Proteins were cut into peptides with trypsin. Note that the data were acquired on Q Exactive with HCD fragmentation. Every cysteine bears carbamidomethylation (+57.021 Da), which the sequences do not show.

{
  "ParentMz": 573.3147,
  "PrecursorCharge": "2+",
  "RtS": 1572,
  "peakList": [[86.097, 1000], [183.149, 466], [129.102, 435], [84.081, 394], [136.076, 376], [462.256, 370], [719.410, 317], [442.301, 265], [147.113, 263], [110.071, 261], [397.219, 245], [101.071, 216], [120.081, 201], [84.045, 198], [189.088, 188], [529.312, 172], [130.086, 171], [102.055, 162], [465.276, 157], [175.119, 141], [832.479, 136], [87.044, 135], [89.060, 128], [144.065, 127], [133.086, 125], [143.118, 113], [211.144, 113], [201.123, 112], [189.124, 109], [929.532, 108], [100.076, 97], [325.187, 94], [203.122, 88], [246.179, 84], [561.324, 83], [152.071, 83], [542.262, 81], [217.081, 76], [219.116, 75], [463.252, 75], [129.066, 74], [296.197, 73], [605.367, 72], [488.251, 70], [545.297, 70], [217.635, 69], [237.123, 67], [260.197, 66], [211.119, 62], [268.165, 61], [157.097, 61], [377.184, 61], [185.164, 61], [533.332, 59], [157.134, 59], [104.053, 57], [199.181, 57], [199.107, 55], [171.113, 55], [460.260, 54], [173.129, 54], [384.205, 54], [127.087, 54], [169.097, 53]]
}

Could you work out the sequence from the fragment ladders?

Charge 2+ and m/z 573.3147 put the neutral mass of the precursor at 1144.615 Da.

y ladder as read from the C-terminus, with water plus a proton (19.018) as the base:
y1 147.113: +128.095 = K
y2 246.179: +99.066 = V
y4 442.301: +196.122 = a gap that could be P + V
y5 605.367: +163.066 = Y
y6 719.410: +114.043 = N
y7 832.479: +113.069 = L/I
y8 929.532: +97.053 = P
Taking the last y ion from MH+ leaves 216.09 = a gap that could be D + T, or E + S

Together the steps give <gap 216.09>PLNY<gap 196.122>VK, with each open stretch written as its mass. I and L are not distinguished.

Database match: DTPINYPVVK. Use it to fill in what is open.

The gap of 216.09 is DT, calculated 216.075.
The gap of 196.122 is PV, calculated 196.121.
Peptide mass: 1144.613 Da (calculated).

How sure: high, 99%
Assigned peaks:
* 84.081 = Imm-K-17
* 86.097 = Imm-L/I
* 129.102 = y1-18
* 130.086 = y1-17
* 136.076 = Imm-Y
* 147.113 = y1
* 189.088 = a2
* 217.081 = b2
* 246.179 = y2
* 296.197 = internal PVV
* 325.187 = internal PIN
* 442.301 = y4
* 465.276 = y8^2
* 488.251 = internal PINY
* 605.367 = y5
* 719.410 = y6
* 832.479 = y7
* 929.532 = y8